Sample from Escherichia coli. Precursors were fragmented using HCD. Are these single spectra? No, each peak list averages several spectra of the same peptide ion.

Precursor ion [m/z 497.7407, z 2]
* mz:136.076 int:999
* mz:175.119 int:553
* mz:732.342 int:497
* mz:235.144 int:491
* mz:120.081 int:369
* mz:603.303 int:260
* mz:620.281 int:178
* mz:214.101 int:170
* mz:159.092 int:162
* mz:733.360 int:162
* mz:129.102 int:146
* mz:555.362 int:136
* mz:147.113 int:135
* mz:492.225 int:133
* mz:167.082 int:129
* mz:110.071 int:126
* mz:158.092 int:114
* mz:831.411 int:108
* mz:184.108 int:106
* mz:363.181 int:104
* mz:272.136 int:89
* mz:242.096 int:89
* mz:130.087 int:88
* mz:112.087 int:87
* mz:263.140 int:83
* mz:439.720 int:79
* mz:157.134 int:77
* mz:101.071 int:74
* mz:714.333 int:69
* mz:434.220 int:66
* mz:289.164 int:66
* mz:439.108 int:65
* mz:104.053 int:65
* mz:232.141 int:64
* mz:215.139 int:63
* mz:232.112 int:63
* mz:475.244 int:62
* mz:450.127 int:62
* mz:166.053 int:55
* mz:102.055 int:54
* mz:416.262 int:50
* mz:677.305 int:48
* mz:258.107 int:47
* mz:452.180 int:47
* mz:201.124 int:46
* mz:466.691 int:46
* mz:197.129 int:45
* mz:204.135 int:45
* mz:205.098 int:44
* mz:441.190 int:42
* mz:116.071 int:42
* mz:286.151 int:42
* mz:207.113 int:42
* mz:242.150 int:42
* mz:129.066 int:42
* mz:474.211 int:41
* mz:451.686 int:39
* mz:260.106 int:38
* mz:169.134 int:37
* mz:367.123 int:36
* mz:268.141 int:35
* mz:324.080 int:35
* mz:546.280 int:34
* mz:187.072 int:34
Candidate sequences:
* YVEGAWNR (almost certain, 99%)
Modifications: none
Elemental formula: C45H63N13O13
Intensity explained: 52%
Protein: Protease 7 (ompT, P09169)
Residues the ladder does not order: none
Fragment ions: 136.08 imm. Y | 175.12 y1 | 732.34 y6 | 235.14 a2 | 603.30 y5 | 159.09 imm. W | 158.09 y1-NH3 | 831.41 y7 | 272.14 y2-NH3 | 112.09 imm. R-NH3 | 263.14 b2 | 101.07 internal-GA-CO | 714.33 y6-H2O | 289.16 y2 | 475.24 y3 | 102.06 imm. E | 258.11 internal-EGA | 129.07 internal-GA | 546.28 y4 | 187.07 internal-EG